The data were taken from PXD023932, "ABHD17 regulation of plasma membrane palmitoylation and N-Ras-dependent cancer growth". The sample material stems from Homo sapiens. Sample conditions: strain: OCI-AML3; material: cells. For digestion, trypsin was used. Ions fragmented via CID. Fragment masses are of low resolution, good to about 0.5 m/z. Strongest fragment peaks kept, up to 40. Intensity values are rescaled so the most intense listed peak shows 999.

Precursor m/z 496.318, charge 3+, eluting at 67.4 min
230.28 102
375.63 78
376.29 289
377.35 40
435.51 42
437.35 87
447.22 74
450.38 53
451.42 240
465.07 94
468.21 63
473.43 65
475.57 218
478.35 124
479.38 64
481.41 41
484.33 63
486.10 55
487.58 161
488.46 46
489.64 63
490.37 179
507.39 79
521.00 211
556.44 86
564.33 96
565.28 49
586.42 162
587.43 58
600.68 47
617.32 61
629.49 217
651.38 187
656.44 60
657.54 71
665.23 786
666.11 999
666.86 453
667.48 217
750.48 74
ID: K[TMT6plex]VEAPFIPK[TMT6plex] (0.70); or other (0.30)
Peaks accounted for: 376.29 is y1, 377.35 is y1 isotope, 451.42 is b6++ or y6++, 473.43 is y2, 490.37 is parent-H2O+++, 556.44 is b8++ or y8-H2O++, 586.42 is y3 or b3, 657.54 is b4